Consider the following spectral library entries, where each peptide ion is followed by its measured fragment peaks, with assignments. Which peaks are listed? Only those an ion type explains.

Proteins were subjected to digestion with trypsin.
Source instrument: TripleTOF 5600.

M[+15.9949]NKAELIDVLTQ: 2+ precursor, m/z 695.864
* 130.048: 11 (y1-NH3)
* 147.075: 33 (y1)
* 215.102: 8 (int. DV)
* 231.098: 9 (y2-NH3)
* 245.063: 5 (b2-NH3)
* 248.123: 100 (y2)
* 343.191: 9 (y3-H2O)
* 361.206: 33 (y3)
* 373.158: 6 (b3-NH3)
* 390.184: 15 (b3)
* 442.269: 8 (y4-H2O)
* 443.220: 6 (int. NKAE)
* 460.274: 11 (y4)
* 461.214: 12 (b4)
* 575.305: 24 (y5)
* 590.259: 16 (b5)
* 613.825: 11 (b11-H2O++)
* 622.823: 18 (b11++)
* 639.344: 9 (b6-CH4SO)
* 703.331: 16 (b6)
* 801.475: 10 (y7)
* 816.420: 38 (b7)
* 913.446: 8 (b8-H2O)
* 931.454: 53 (b8)
* 966.520: 17 (b9-CH4SO)
* 1013.513: 11 (b9-NH3)
* 1030.526: 56 (b9)
* 1143.606: 58 (b10)
* 1226.657: 8 (b11-H2O)
Certainty: 0.99